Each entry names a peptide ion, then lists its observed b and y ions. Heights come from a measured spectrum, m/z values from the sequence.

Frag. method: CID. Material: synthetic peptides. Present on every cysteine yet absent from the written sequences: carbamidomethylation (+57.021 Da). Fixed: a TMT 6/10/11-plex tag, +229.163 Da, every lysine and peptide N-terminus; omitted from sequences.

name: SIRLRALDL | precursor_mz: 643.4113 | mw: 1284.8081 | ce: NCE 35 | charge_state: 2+
428.290;2 "b5++"
520.351;2 "b7++"
577.864;100 "b8++"
586.387;1 "b3"
587.351;24 "y5"
END

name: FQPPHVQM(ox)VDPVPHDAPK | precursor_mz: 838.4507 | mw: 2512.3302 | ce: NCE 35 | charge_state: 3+
376.276;21 "y1"
377.239;9 "b1"
398.729;6 "y5++"
418.734;4 "b5++"
447.256;55 "y6++"
468.269;4 "b6++"
473.328;43 "y2"
505.297;21 "b2"
532.298;13 "b7++"
544.366;66 "y3"
545.316;60 "y8++"
602.350;4 "b3"
605.816;21 "b8++"
652.364;2 "y10++"
655.350;25 "b9++"
659.393;28 "y4"
699.403;4 "b4"
712.863;100 "b10++"
725.882;4 "y11++"
761.390;17 "b11++"
789.911;6 "y12++"
796.451;25 "y5"
810.924;51 "b12++"
859.450;2 "b13++"
893.504;87 "y6"
907.975;4 "y14++"
927.980;8 "b14++"
935.530;11 "b6"
956.501;4 "y15++"
985.493;25 "b15++"
992.573;4 "y7"
1005.027;26 "y16++"
1021.012;13 "b16++"
1063.589;6 "b7"
1069.057;15 "y17++"
1069.538;8 "b17++"
1089.625;40 "y8"
1204.652;8 "y9"
1303.721;4 "y10"
1309.693;2 "b9"
1424.719;34 "b10"
1521.772;6 "b11"
1620.841;8 "b12"
END

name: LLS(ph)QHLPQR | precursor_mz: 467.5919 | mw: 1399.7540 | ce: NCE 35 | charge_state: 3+
175.119;5 "y1"
200.619;1 "y3++"
325.690;16 "y5++"
343.254;2 "b1"
389.720;8 "y6++"
400.230;100 "y3"
444.731;20 "b5++"
456.338;3 "b2"
473.219;2 "y7++"
501.273;13 "b6++"
513.314;36 "y4"
549.799;2 "b7++"
613.828;6 "b8++"
623.337;2 "b3"
650.373;4 "y5"
END

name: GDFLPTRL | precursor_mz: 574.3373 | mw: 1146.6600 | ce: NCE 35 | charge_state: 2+
287.192;4 "b1"
288.203;2 "y2"
402.219;100 "b2"
486.303;17 "y4"
508.790;42 "b7++"
549.287;22 "b3"
599.388;5 "y5"
662.371;81 "b4"
746.456;92 "y6"
759.424;1 "b5"
860.472;12 "b6"
861.483;7 "y7"
END

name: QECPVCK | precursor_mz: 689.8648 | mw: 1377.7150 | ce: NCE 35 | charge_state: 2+
358.229;40 "b1"
376.276;62 "y1"
446.733;3 "y5++"
487.271;83 "b2"
511.254;2 "y6++"
536.306;40 "y2"
647.302;77 "b3"
732.428;100 "y4"
744.355;9 "b4"
843.423;48 "b5"
892.458;89 "y5"
1003.454;39 "b6"
1021.501;70 "y6"
END

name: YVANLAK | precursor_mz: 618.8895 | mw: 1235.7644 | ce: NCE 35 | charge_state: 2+
376.276;51 "y1"
393.234;81 "b1"
447.313;58 "y2"
492.302;61 "b2"
560.397;28 "y3"
563.339;45 "b3"
674.440;45 "y4"
677.382;43 "b4"
745.477;100 "y5"
790.466;50 "b5"
844.545;83 "y6"
861.503;33 "b6"
END

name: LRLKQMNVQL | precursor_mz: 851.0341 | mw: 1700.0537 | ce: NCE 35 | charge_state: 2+
359.229;2 "y3"
473.272;2 "y4"
499.355;1 "b2"
549.382;3 "b5++"
614.902;4 "b6++"
671.923;47 "b7++"
679.911;1 "y9++"
721.458;32 "b8++"
732.371;2 "y6"
785.487;100 "b9++"
969.697;2 "b4"
1089.629;2 "y7"
1097.756;2 "b5"
1202.713;1 "y8"
1228.796;2 "b6"
1342.839;2 "b7"
1358.814;1 "y9"
1441.908;4 "b8"
END

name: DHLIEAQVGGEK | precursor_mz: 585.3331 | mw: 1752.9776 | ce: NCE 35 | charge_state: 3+
345.197;3 "b1"
354.716;2 "b4++"
359.718;1 "y5++"
376.276;14 "y1"
419.237;8 "b5++"
423.748;2 "y6++"
454.756;11 "b6++"
482.256;2 "b2"
505.318;11 "y2"
518.785;76 "b7++"
523.788;6 "y8++"
562.340;28 "y3"
568.319;100 "b8++"
595.340;3 "b3"
596.830;18 "b9++"
619.361;78 "y4"
625.341;16 "b10++"
636.872;1 "y10++"
689.862;19 "b11++"
705.401;2 "y11++"
708.424;8 "b4"
718.430;23 "y5"
837.467;3 "b5"
846.488;3 "y6"
908.504;5 "b6"
917.525;1 "y7"
1036.562;3 "b7"
END

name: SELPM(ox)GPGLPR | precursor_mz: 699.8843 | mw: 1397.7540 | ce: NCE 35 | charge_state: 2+
272.172;4 "y2"
317.202;4 "b1"
385.256;4 "y3"
442.277;2 "y4"
446.245;22 "b2"
539.330;4 "y5"
541.787;2 "y10++"
559.329;22 "b3"
596.352;5 "y6"
656.382;100 "b4"
803.417;4 "b5"
840.440;13 "y8"
860.439;2 "b6"
953.524;9 "y9"
1127.597;4 "b9"
END

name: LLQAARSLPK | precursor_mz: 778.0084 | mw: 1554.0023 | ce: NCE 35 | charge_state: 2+
343.254;67 "b1"
376.276;25 "y1"
415.276;3 "y5++"
441.790;3 "b6++"
450.795;3 "y6++"
456.338;23 "b2"
473.328;100 "y2"
485.306;7 "b7++"
486.314;5 "y7++"
541.848;18 "b8++"
550.343;7 "y8++"
584.397;31 "b3"
586.413;13 "y3"
590.374;8 "b9++"
606.885;11 "y9++"
655.434;26 "b4"
673.445;25 "y4"
726.471;25 "b5"
829.546;10 "y5"
882.572;21 "b6"
900.583;16 "y6"
969.604;11 "b7"
971.620;16 "y7"
1082.688;69 "b8"
1099.678;23 "y8"
1179.741;8 "b9"
1212.763;30 "y9"
END

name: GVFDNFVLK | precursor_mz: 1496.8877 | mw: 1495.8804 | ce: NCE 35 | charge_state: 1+
489.360;15 "y2"
533.328;5 "b3"
588.428;12 "y3"
648.355;60 "b4"
735.497;11 "y4"
762.398;28 "b5"
849.540;84 "y5"
909.467;69 "b6"
964.567;12 "y6"
1008.535;100 "b7"
1111.635;19 "y7"
1121.619;95 "b8"
1210.703;7 "y8"
END